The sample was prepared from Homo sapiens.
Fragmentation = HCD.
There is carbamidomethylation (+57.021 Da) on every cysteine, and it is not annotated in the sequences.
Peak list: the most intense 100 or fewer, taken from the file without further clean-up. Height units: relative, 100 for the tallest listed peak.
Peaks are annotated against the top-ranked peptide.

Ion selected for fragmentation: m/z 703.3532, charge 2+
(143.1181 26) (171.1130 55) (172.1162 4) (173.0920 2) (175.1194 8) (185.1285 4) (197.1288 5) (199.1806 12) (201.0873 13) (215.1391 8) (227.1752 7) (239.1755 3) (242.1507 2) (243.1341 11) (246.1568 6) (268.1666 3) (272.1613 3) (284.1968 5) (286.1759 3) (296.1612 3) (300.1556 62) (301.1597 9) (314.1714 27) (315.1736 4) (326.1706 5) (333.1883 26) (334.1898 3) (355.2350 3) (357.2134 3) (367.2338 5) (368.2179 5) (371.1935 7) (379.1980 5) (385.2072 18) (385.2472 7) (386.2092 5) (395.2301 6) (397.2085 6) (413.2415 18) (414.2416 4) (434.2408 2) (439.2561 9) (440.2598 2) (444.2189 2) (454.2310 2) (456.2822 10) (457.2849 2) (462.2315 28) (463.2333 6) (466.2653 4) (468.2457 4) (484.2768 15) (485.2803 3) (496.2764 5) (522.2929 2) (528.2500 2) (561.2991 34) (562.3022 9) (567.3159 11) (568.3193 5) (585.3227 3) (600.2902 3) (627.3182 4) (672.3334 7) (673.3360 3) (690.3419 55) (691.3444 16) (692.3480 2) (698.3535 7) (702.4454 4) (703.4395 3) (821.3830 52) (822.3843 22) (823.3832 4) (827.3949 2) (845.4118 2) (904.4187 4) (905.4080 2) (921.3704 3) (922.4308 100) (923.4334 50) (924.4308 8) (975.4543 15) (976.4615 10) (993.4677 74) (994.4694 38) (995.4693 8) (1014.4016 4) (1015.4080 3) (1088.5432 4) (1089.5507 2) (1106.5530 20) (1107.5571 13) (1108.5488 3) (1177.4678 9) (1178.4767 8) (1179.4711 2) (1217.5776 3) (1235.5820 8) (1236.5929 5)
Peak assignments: 175.1194 y1+, 246.1568 y2+, 333.1883 y3+, 462.2315 y4+, 561.2991 y5+, 690.3419 y6+, 821.3830 y7+, 922.4308 y8+, 993.4677 y9+, 1106.5530 y10+, 171.1130 b2+, 300.1556 b3+, 413.2415 b4+, 484.2768 b5+, 585.3227 b6+, 845.4118 b8+, 444.2189 y4-H2O+, 672.3334 y6-H2O+, 904.4187 y8-H2O+, 905.4080 y8-NH3+, 975.4543 y9-H2O+, 1088.5432 y10-H2O+, 1217.5776 y11-H2O+, 395.2301 b4-H2O+, 466.2653 b5-H2O+, 567.3159 b6-H2O+, 698.3535 b7-H2O+, 827.3949 b8-H2O+, 143.1181 a2+, 272.1613 a3+, 385.2472 a4+, 456.2822 a5+, 173.0920 internal AT, 185.1285 internal LA, 201.0873 internal AE, 215.1391 internal EL-CO, 243.1341 internal EL, 268.1666 internal LAT-H2O, 286.1759 internal LAT, 296.1612 internal AEL-H2O, 314.1714 internal AEL, 385.2072 internal AELA, 172.1162 b2+ M+1, 301.1597 b3+ M+1, 315.1736 internal AEL M+1, 334.1898 y3+ M+1, 386.2092 internal AELA M+1, 414.2416 b4+ M+1, 457.2849 a5+ M+1, 463.2333 y4+ M+1, 485.2803 b5+ M+1, 562.3022 y5+ M+1, 568.3193 b6-H2O+ M+1, 673.3360 y6-H2O+ M+1, 691.3444 y6+ M+1, 692.3480 y6+ M+2, 822.3843 y7+ M+1, 823.3832 y7+ M+2, 923.4334 y8+ M+1, 924.4308 y8+ M+2, 976.4615 y9-H2O+ M+1, 994.4694 y9+ M+1, 995.4693 y9+ M+2, 1089.5507 y10-H2O+ M+1, 1107.5571 y10+ M+1
Rank 1: VAELATMEVESAR
Confidence: 99%
Alternatives: none
Modified residues: none; Chemical formula: C58H100N16O22S; Bond coverage: 11 of 12; Organism: Homo sapiens; Measured neutral mass: 1404.692 Da; Residues whose order the peaks leave open: V1-A2